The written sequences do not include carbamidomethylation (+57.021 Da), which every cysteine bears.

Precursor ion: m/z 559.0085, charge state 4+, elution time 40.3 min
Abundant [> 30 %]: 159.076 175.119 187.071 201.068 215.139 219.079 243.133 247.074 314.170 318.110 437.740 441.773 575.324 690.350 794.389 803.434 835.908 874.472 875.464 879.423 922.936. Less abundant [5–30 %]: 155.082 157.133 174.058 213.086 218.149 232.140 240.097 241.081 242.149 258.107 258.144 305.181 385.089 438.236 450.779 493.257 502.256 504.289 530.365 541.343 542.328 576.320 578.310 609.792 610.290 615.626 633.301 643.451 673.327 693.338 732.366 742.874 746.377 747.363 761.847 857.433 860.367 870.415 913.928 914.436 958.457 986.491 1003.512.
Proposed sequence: MDAASSGEGRPVSGHTDTTASAK
Match probability: 99%
Formula: C88H145N29O37S; Calculated monoisotopic mass: 2232.0077 Da; Precursor error: -1.2 ppm; Share of listed intensity explained: 26%; Backbone bonds with an ion: 11 of 22; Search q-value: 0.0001; Protein match: G protein-regulated inducer of neurite outgrowth 1 (GPRIN1, H9FPJ5); Taxon: Macaca mulatta; Neutral mass: 2232.005 Da; Residues whose order the peaks leave open: M1-D2, G7-E8, G9-H15, T18-A20, A22-K23
Interpreted peaks: y2+ (218.15), y3+ (305.18), y6+ (578.31), y7+ (693.34), y8+ (794.39), y15++ (742.87), y17++ (835.91), y18++ (879.42), y19++ (922.94), y19+++ (615.63), y20++ (958.46), b2+ (247.07), b3+ (318.11), y18-H2O++ (870.42), y19-H2O++ (913.93), a2+ (219.08), internal DAA (258.11)

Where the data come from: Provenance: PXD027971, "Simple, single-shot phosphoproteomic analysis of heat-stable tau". The study's record names Macaca mulatta and Rattus norvegicus. Proteins were digested with trypsin. Mass spectrometer: Q Exactive.